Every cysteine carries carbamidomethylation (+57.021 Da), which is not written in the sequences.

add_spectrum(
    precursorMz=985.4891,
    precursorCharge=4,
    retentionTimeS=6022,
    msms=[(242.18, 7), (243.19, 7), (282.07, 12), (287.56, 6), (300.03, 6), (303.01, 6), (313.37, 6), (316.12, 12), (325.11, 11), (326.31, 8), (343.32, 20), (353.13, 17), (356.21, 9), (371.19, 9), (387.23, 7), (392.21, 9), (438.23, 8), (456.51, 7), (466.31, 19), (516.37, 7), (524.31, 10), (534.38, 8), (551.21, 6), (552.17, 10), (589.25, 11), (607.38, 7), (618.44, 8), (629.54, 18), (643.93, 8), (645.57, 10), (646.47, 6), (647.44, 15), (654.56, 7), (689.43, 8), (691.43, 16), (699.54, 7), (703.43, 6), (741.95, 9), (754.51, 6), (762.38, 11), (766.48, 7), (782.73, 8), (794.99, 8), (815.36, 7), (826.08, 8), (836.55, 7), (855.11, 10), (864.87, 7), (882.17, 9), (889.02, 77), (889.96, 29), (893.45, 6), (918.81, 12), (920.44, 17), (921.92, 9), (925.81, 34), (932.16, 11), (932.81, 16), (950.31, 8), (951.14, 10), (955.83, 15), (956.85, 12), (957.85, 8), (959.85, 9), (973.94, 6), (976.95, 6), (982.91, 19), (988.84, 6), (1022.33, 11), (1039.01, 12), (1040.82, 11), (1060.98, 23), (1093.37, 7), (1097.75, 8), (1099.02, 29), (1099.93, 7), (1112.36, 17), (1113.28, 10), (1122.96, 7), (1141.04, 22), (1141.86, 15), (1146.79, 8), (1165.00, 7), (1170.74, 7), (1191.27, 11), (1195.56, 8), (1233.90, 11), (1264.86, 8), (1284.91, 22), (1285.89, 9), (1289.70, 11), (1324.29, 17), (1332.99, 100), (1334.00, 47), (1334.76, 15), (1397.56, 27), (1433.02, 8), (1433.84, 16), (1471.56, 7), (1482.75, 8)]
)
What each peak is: 1332.99 [y(22)++]; 889.02 [y(22)+++]; 925.81 [y(23)-H2O+++]; 1397.56 [y(23)++]; 1141.04 [y(19)++]; 466.31 [b(5)-H2O+]; 353.13 [b(4)-H2O+]; 1112.36 [y(18)++]; 932.81 [b(17)++]; 647.44 [b(6)+]; 282.07 [b(3)-H2O+]; 1039.01 [y(17)++]; 1191.27 [y(20)++]; 1022.33 [y(26)+++]; 371.19 [b(4)+]; 741.95 [y(18)+++]; 1146.79 [b(11)+ or y(29)-H2O+++]; 1433.02 [y(24)++]; 826.08 [y(14)++]; 243.19 [b(2)+]; 300.03 [b(3)+]; 893.45 [y(7)+]
Top hit: ELGALYIDTVAEPWTGFYFDKDLSQADRTNYALR - very high
Chemical formula: C180H264N44O56
Precursor error: +2.8 ppm
Matched intensity: 35%
Cleavages seen: 14 of 33
Measured neutral mass: 3937.927 Da
Order not shown by the fragments: E1-L2, L5-Y6, I7-D8, T9-V10, P13-W14, Y18-D20, K21-D27, R28-R34

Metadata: In terms of species, the sample is from Methylorubrum extorquens PA1. Conditions of this sample: strain: PA1; material: bacterial cells. The peptides come from proteins digested with trypsin. Instrument: Orbitrap Fusion, HCD. Low-resolution MS/MS; allow 0.5 m/z on fragment masses.